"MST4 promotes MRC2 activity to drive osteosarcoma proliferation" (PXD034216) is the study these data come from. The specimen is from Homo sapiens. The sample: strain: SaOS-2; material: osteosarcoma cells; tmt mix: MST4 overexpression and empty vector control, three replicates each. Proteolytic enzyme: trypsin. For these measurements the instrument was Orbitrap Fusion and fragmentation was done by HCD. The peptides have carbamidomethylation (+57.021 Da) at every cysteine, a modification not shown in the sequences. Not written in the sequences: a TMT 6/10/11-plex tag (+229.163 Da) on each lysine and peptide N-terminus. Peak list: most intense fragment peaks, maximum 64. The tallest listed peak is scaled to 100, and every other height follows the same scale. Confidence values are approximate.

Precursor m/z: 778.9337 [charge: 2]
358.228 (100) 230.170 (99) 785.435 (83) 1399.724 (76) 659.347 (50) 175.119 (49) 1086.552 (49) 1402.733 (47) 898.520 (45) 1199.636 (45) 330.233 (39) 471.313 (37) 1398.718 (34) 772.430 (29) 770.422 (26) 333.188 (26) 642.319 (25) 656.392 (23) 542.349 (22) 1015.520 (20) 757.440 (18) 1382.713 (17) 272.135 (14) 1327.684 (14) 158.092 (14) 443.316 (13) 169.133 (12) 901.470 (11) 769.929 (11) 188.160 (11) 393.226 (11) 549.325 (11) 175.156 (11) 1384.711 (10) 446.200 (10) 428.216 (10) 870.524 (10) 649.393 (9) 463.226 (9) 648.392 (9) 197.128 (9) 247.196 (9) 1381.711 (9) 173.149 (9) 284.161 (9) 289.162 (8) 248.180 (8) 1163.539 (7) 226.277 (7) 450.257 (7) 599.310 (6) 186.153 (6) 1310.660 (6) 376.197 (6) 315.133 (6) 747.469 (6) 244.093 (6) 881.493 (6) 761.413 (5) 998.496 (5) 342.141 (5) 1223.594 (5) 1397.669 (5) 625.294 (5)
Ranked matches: {"QIANEIPVSSNR": "99%"}
PTMs: only the fixed ones | Calculated mass: 1555.8521 Da | Precursor mass error: +0.5 ppm | Bonds covered: 10 of 11 | Organism: Homo sapiens | Observed mass: 1555.853 Da
Peak identities: 175.119 is y(1) | 289.162 is y(2) | 376.197 is y(3) | 463.226 is y(4) | 659.347 is y(6) | 772.430 is y(7) | 901.470 is y(8) | 1015.520 is y(9) | 1086.552 is y(10) | 1199.636 is y(11) | 358.228 is b(1) | 471.313 is b(2) | 542.349 is b(3) | 656.392 is b(4) | 785.435 is b(5) | 898.520 is b(6) | 158.092 is y(1)-NH3 | 272.135 is y(2)-NH3 | 446.200 is y(4)-NH3 | 642.319 is y(6)-NH3 | 998.496 is y(9)-NH3 | 881.493 is b(6)-NH3 | 330.233 is a(1) | 443.316 is a(2) | 757.440 is a(5) | 870.524 is a(6) | 769.929 is p-H2O++ | 770.422 is p-NH3++ | 169.133 is internal PV-CO | 197.128 is internal PV | 244.093 is internal NE | 284.161 is internal PVS | 428.216 is internal IANE | 230.170 is tag ion